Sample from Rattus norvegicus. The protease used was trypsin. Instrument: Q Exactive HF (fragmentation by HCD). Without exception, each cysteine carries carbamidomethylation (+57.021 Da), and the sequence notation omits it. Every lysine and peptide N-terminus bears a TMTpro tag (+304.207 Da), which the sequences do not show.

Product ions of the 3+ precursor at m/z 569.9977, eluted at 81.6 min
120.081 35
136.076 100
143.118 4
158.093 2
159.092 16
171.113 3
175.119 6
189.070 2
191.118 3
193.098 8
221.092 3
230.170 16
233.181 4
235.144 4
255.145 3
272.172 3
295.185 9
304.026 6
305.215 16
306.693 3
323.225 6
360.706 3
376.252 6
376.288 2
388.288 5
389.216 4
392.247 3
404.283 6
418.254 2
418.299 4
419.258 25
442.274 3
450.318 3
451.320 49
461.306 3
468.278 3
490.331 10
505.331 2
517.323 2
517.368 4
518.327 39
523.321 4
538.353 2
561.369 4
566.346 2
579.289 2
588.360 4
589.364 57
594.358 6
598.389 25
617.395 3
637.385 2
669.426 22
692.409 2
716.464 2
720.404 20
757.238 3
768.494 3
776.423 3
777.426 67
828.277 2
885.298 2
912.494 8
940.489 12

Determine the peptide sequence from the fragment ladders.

The precursor appears at m/z 569.9977 with charge 3+; its neutral mass is 1706.971 Da.

Start at 19.018 (water plus a proton) and follow the y series from the C-terminus:
y1 451.320: +432.302 = K(+304.21)
y2 598.389: +147.069 = F
y3 669.426: +71.037 = A
y4 768.494: +99.068 = V
MH+ minus the last y ion: 939.48 = an unread stretch

Series: b; read from: N-terminus; start: a proton (1.007):
b1 419.258: +418.251 = N with the terminal +304.21
b2 518.327: +99.069 = V
b3 589.364: +71.037 = A
b4 720.404: +131.040 = M
b5 777.426: +57.022 = G
b6 940.489: +163.063 = Y

Match = NVAMGYVAFK, mass (calc.) = 1706.967 Da.

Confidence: confident
Ions assigned:
  120.081 F immonium
  136.076 Y immonium
  143.118 int(VA-CO)
  171.113 int(VA)
  189.070 int(MG)
  193.098 int(GY-CO)
  221.092 int(GY)
  305.215 whole tag
  419.258 b1
  451.320 y1
  490.331 a2
  518.327 b2
  561.369 a3
  589.364 b3
  598.389 y2
  669.426 y3
  692.409 a4
  720.404 b4
  768.494 y4
  777.426 b5
  912.494 a6
  940.489 b6